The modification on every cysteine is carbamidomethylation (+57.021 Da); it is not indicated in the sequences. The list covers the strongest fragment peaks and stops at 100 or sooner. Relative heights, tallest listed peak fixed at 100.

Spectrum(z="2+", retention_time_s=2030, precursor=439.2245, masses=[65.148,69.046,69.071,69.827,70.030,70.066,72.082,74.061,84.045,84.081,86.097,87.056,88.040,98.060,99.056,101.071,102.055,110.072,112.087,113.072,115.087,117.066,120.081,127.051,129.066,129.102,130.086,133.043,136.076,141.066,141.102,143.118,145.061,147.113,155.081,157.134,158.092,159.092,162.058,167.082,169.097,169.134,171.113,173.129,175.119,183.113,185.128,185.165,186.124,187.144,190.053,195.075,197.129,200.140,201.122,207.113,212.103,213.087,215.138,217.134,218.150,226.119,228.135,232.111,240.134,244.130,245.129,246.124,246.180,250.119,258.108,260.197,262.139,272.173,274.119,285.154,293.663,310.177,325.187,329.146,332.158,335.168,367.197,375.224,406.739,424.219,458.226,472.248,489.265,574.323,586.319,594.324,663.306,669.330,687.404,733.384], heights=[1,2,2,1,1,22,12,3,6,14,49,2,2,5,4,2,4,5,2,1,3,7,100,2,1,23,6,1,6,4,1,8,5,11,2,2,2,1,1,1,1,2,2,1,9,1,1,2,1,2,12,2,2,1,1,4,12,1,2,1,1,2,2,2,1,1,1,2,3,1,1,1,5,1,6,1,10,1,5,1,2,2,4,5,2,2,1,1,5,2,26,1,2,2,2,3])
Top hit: GSFPNIDK - confident
PTMs: none
Calculated mass: 876.4341 Da
Bonds covered: 6 of 7
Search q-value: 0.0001
Ions assigned:
70.066: P immonium
84.081: K-NH3 immonium
86.097: L/I immonium
87.056: N immonium
88.040: D immonium
117.066: a2
120.081: F immonium
127.051: b2-H2O
129.102: y1-H2O
130.086: y1-NH3
145.061: b2
147.113: y1
200.140: internal NI-CO
212.103: internal PN
217.134: internal FP-CO
228.135: internal NI
244.130: y2-H2O
245.129: internal FP
262.139: y2
274.119: b3-H2O
293.663: y5++
325.187: internal PNI
332.158: internal SFP
367.197: y6++
375.224: y3
489.265: y4
586.319: y5
733.384: y6

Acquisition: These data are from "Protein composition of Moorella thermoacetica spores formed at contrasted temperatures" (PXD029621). Source organism: Moorella thermoacetica ATCC 39073. Experimental condition: strain: ATCC 39073; material: spores; treatment: sporulation at 55 °C; medium: meat liver agar; extract: total spore protein extract. The proteins had been digested by trypsin. The mass spectrometer used was Exactive Plus, with HCD as the fragmentation method.